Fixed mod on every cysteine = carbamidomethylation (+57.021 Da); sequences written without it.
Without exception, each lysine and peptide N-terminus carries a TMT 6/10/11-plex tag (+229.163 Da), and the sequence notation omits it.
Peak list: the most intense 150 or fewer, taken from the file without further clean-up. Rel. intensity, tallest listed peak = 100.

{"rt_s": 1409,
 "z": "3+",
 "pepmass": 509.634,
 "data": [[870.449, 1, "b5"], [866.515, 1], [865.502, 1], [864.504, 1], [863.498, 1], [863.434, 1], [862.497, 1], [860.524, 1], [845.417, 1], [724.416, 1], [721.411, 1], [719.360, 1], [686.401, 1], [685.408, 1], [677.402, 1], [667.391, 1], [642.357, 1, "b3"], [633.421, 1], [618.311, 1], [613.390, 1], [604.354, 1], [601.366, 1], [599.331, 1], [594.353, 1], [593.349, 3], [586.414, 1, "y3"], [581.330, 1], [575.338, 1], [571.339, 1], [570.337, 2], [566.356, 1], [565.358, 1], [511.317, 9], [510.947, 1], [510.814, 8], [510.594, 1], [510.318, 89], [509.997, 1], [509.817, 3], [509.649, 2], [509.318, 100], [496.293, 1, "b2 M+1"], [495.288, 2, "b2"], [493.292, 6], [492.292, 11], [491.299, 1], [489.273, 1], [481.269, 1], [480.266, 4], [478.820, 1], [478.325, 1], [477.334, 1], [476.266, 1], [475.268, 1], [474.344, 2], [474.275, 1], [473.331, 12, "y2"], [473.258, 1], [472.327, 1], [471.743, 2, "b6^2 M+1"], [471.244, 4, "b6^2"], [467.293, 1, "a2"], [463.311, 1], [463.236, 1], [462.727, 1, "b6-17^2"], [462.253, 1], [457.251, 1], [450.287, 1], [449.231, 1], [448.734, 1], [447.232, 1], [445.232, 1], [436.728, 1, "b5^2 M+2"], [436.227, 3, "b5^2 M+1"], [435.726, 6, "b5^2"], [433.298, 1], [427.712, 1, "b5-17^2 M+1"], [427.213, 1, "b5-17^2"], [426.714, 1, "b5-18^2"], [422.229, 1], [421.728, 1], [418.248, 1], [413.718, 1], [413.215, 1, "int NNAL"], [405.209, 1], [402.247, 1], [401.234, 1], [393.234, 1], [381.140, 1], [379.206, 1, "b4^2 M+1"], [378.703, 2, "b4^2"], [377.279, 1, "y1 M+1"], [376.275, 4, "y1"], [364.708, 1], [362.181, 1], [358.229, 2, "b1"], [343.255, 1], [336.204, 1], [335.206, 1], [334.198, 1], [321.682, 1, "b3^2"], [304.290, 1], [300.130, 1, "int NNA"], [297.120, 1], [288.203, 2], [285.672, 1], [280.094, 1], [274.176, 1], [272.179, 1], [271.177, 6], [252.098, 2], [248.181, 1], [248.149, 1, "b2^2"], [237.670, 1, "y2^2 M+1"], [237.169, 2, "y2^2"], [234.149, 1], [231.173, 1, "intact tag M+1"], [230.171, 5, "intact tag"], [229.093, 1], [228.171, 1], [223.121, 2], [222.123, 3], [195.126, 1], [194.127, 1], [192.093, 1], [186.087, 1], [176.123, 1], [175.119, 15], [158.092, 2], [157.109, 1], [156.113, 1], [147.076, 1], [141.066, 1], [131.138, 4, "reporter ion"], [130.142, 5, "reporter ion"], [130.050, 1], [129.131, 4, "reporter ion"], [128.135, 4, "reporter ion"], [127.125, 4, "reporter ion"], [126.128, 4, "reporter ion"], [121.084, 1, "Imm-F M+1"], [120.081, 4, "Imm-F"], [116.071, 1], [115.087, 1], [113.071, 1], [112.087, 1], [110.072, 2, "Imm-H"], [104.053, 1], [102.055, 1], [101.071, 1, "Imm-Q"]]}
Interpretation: QHFNNALPK (prob. 0.99)
Modifications: only the fixed ones
Molecular formula: C64[13C]8H113N17[15N]2O17
Matched intensity: 21%
Bonds covered: 8 of 8
Order not shown by the fragments: none
Likely also present: QMETSGPPAGGLR, charge 3, m/z 510.60; its peaks: y1 (175.119) | y2 (288.203) | y4 (402.247) | b2 (489.273) | y6 (570.337) | b3 (618.311) | y7 (667.391) | b4 (719.360) | y8 (724.416)

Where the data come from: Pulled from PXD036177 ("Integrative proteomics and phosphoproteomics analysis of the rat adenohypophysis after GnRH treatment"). The biological material was derived from Rattus norvegicus. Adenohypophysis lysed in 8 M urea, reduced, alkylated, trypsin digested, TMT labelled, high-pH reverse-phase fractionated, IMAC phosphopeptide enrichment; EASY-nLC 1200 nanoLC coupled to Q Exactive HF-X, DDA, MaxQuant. Recorded for this sample: material: adenohypophysis; multiplexed conditions: negative control and GnRH (gonadorelin) treated. The digesting enzyme was trypsin. Fragmentation | HCD.